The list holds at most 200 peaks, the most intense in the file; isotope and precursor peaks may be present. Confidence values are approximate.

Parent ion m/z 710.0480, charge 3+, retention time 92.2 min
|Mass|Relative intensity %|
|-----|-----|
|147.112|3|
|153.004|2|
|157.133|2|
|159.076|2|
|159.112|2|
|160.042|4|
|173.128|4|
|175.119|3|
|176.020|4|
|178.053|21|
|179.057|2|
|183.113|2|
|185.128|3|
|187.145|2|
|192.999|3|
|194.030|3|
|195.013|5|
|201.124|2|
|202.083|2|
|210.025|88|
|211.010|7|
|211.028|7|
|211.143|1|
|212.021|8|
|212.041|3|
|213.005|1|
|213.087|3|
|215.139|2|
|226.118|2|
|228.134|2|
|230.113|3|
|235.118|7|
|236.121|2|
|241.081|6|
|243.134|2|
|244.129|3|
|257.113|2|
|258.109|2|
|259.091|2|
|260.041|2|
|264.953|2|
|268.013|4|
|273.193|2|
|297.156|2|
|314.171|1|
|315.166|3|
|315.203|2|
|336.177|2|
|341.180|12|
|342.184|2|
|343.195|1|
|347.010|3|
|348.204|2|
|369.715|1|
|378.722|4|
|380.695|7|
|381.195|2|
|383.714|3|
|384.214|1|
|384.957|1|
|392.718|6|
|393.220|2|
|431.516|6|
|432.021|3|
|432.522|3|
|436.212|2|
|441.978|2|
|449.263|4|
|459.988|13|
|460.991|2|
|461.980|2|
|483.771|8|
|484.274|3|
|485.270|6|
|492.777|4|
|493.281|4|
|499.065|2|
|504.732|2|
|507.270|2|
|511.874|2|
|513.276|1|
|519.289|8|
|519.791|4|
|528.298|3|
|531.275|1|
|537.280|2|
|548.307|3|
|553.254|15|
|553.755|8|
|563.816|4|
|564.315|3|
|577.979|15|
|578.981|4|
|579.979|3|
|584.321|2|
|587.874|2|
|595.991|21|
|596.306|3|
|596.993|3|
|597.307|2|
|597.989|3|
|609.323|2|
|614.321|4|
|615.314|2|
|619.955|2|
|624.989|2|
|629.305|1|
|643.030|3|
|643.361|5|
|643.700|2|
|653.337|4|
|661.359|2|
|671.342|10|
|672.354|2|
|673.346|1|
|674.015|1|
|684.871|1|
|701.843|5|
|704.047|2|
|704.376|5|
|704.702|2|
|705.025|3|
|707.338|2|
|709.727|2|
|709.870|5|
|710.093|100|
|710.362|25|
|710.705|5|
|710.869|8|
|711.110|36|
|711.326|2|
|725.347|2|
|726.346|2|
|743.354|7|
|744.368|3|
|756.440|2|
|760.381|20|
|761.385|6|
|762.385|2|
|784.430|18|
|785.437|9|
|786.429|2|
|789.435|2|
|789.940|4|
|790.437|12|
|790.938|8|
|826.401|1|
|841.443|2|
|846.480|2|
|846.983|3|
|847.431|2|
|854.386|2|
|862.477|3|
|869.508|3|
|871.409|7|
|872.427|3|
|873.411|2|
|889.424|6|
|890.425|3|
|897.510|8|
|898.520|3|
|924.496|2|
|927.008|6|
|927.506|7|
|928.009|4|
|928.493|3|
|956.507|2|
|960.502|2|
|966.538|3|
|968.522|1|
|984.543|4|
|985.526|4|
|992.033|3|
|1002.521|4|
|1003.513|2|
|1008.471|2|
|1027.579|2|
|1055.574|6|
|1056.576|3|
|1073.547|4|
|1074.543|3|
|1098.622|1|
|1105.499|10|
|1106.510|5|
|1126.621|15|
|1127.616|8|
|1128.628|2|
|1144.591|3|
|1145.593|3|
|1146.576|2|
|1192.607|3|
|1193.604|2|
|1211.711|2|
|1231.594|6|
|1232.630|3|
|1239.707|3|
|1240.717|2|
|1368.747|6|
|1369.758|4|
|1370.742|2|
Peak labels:
| m/z | ion |
|---|---|
| 175.119 | y1 |
| 1002.521 | y10 |
| 1073.547 | y11 |
| 537.280 | y11 2+ |
| 1144.591 | y12 |
| 673.346 | y15 2+ |
| 201.124 | b2 |
| 984.543 | b10 |
| 492.777 | b10 2+ |
| 1055.574 | b11 |
| 528.298 | b11 2+ |
| 1126.621 | b12 |
| 563.816 | b12 2+ |
| 485.270 | y4-NH3 |
| 183.113 | b2-H2O |
| 966.538 | b10-H2O |
| 483.771 | b10-H2O 2+ |
| 519.289 | b11-H2O 2+ |
| 968.522 | b21-H2O 2+ |
| 173.128 | a2 |
| 1098.622 | a12 |
| 704.047 | precursor-H2O 3+ |
| 704.376 | precursor-NH3 3+ |
| 484.274 | b10-H2O 2+ isotope |
| 493.281 | b10 2+ isotope |
| 519.791 | b11-H2O 2+ isotope |
| 564.315 | b12 2+ isotope |
| 1056.576 | b11 isotope |
| 1074.543 | y11 isotope |
| 1127.616 | b12 isotope |
| 1128.628 | b12 2nd isotope |
| 1145.593 | y12 isotope |
Suggested sequence: TVIRLP(+15.99)SGSGAASPTGSAVDIR
Assignment confidence: speculative, 35%

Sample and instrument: Organisms in this study: Homo sapiens and Mus musculus. Digested with trypsin. Which instrument? Q Exactive.